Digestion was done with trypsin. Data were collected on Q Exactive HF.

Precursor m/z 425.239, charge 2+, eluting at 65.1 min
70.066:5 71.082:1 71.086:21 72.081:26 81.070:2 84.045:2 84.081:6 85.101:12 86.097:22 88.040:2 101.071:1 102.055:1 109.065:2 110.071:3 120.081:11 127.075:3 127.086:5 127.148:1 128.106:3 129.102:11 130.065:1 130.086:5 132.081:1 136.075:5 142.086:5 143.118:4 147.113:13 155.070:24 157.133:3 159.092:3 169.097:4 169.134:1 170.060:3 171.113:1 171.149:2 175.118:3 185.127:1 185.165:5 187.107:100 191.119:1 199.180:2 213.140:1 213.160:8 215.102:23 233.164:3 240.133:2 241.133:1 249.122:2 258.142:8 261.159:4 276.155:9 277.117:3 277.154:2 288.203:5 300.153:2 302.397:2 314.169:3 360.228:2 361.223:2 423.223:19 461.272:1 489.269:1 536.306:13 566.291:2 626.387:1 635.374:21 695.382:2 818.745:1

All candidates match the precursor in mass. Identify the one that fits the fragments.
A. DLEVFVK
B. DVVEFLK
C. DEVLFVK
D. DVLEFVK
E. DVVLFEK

E, that is, DVVLFEK. Matched fragment ions of the b and y series: 1 for A, 5 for B, 1 for C, 3 for D and 7 for E.

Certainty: confident, 99%
Explained peaks: 147.113 -> y1, 276.155 -> y2, 423.223 -> y3, 536.306 -> y4, 635.374 -> y5, 215.102 -> b2, 314.169 -> b3, 129.102 -> y1-H2O, 130.086 -> y1-NH3, 258.142 -> y2-H2O, 88.040 -> a1, 187.107 -> a2, 185.165 -> int(VL-CO), 213.160 -> int(VL), 233.164 -> int(LF-CO), 249.122 -> int(FE-CO), 261.159 -> int(LF), 277.117 -> int(FE), 360.228 -> int(VLF), 489.269 -> int(VLFE), 72.081 -> imm. V, 84.045 -> imm. E-H2O, 84.081 -> imm. K-NH3, 86.097 -> imm. L/I, 102.055 -> imm. E, 120.081 -> imm. F